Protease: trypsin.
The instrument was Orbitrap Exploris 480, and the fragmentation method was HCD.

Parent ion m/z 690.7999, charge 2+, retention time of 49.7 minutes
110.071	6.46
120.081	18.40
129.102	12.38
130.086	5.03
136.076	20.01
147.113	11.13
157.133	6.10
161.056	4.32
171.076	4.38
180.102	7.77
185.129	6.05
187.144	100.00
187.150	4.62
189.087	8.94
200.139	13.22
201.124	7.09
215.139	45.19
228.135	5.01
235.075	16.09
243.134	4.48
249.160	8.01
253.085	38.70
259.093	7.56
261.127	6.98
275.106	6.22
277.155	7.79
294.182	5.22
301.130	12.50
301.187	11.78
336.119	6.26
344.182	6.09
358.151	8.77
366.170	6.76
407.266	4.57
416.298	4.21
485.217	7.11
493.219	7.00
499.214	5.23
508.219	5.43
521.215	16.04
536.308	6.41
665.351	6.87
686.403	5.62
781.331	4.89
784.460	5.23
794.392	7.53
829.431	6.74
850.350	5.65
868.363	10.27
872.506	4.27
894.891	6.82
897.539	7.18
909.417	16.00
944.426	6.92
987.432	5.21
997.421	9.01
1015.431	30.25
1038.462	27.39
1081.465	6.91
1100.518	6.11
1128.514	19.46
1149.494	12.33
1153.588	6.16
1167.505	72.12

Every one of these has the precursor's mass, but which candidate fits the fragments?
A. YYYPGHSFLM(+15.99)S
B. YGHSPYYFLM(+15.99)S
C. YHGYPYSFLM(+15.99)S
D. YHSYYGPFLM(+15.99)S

C, namely YHGYPYSFLM(+15.99)S.

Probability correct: 0.99
Annotation:
ion	m/z
immonium H	110.071
immonium F	120.081
immonium Y	136.076
y2-64	189.087
y2-18	235.075
y2	253.085
b2	301.130
b3	358.151
y3	366.170
a4	493.219
b8-18^2	499.214
b8^2	508.219
b4	521.215
b6	781.331
b7-18	850.350
b7	868.363
a8	987.432
b8-18	997.421
b8	1015.431
a9	1100.518
b9	1128.514
Probably mixed in: TLEEDEEELFK, charge 2, m/z 691.32; its peaks: y1 147.113, b2 215.139, y2 294.182, b3 344.182, y3 407.266, y4 536.308, y5 665.351, y6 794.392, y7 909.417, y8 1038.462, y9 1167.505